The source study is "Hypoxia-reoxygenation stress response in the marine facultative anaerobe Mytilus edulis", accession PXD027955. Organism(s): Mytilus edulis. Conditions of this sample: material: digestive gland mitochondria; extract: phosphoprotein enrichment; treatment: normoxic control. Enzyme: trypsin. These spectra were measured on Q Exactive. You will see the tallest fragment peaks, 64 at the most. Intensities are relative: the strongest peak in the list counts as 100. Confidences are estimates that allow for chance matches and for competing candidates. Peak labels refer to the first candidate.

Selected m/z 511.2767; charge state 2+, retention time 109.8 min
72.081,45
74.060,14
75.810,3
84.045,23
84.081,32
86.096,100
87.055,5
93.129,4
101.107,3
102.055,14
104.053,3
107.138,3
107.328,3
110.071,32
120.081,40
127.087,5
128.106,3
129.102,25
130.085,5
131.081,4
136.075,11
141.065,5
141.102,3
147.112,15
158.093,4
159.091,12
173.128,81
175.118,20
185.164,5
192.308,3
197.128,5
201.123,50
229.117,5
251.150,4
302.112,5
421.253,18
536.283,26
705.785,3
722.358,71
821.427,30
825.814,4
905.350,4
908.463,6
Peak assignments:
mz,ion
175.118,y1 +R
421.253,y3 +FV
536.283,y4 +D
722.358,y5 +W
821.427,y6 +V
201.123,b2 +SL
158.093,y1-NH3
173.128,a2
302.112,internal-WD
72.081,Imm-V
86.096,Imm-L/I
120.081,Imm-F
159.091,Imm-W
Putative IDs:
* SLVWDFVR, fairly confident
Modifications: none | Monoisotopic mass: 1020.5393 Da | Precursor error: -0.4 ppm | From protein: Aminopeptidase (MEDL_44751, A0A8S3TTA0) | Location: 860-867 | Precursor neutral mass: 1020.539 Da